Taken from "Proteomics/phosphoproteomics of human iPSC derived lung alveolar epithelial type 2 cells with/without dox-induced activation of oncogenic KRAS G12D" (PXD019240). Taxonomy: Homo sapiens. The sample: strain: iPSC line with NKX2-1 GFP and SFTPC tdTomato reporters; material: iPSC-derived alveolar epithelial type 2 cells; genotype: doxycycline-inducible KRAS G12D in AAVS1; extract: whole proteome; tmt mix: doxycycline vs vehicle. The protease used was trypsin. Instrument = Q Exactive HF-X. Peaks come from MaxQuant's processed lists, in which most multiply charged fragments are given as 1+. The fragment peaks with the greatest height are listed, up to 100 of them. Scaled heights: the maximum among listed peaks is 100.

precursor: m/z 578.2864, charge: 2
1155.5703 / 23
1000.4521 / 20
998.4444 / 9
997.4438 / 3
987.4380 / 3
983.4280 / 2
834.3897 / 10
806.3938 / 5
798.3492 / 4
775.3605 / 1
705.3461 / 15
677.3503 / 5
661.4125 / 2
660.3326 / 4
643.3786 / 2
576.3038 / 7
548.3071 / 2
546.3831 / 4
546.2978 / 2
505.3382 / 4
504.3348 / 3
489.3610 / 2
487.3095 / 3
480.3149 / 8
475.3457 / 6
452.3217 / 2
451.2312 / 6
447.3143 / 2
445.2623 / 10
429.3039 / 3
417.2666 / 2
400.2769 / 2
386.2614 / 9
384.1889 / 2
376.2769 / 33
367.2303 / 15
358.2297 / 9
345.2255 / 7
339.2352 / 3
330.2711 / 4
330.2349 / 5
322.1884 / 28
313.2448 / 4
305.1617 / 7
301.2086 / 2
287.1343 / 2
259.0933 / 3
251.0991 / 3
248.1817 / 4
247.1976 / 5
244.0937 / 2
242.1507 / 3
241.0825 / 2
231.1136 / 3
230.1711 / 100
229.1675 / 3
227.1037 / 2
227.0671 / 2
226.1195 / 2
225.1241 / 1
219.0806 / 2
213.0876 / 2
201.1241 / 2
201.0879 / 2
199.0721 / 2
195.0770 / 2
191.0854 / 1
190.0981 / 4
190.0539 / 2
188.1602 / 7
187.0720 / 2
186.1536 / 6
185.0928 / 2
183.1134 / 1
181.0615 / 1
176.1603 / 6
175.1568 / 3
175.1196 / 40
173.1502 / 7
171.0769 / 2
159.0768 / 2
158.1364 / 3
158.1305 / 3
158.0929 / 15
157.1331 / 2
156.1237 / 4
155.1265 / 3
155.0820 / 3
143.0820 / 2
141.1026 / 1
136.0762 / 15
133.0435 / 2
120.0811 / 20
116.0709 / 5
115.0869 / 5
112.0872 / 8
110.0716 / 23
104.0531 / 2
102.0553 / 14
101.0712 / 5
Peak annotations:
| m/z | ion |
|---|---|
| 101.0712 | Q immonium |
| 102.0553 | E immonium |
| 104.0531 | M immonium |
| 112.0872 | R-NH3 immonium |
| 120.0811 | F immonium |
| 158.0929 | y1-NH3 |
| 175.1196 | y1 |
| 230.1711 | tag ion |
| 305.1617 | y2-NH3 |
| 322.1884 | y2 |
| 330.2349 | a1 |
| 358.2297 | b1 |
| 417.2666 | a2 |
| 445.2623 | b2 |
| 451.2312 | y3 |
| 548.3071 | a3 |
| 576.3038 | b3 |
| 677.3503 | a4 |
| 705.3461 | b4 |
| 798.3492 | y6 |
| 806.3938 | a5 |
| 834.3897 | b5 |
| 1155.5703 | precursor |
Peptide call: (tmt)-QSMEEFR [good, 95%]
Mods: a TMT 6/10/11-plex tag on the N-terminus
Elemental formula: C46[13C]4H79N12[15N]O16S
Precursor mass error: -0.9 ppm
Intensity explained: 51%
Bonds covered: 6 of 6
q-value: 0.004
Protein match: Integrator complex subunit 7 (INTS7, Q9NVH2)
Protein's organism: Homo sapiens
Order not fixed by the main ion series: none